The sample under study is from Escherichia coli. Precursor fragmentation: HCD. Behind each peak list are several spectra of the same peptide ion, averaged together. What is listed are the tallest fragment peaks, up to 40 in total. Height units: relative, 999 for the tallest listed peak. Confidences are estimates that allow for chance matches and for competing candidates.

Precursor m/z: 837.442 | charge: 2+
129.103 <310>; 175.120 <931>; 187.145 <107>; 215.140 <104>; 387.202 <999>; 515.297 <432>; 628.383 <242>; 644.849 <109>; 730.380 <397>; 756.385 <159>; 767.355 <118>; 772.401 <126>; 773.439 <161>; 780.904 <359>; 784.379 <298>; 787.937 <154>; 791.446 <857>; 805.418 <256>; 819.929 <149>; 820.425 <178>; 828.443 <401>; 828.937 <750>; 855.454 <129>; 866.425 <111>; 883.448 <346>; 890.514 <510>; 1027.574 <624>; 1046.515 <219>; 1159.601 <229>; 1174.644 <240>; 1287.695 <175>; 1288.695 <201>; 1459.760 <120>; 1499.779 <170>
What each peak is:
ion	m/z
y1	175.120
a2	187.145
b2	215.140
y3	387.202
y4	515.297
y5	628.383
y10^2	644.849
y12^2	730.380
a7	756.385
b7-NH3	767.355
y6-H2O	773.439
y13^2	780.904
b7	784.379
y6	791.446
p-H2O^2	828.443
p-NH3^2	828.937
a8	855.454
b8-NH3	866.425
b8	883.448
y7	890.514
y8	1027.574
b9	1046.515
b10	1159.601
y9	1174.644
b11	1287.695
y10	1288.695
y12	1459.760
b13	1499.779
Best hit: LTGNNFHVYLKPDR
ID confidence: near certain
Elemental formula: C76H116N22O21
Calculated monoisotopic mass: 1672.8685 Da
Explained intensity: 89%
Backbone bonds with an ion: 11 of 13
Protein: DNA polymerase III subunit epsilon (dnaQ, P03007)
Residues: 43-56
Organism: Escherichia coli
Order not fixed by the main ion series: G3-N4, P12-D13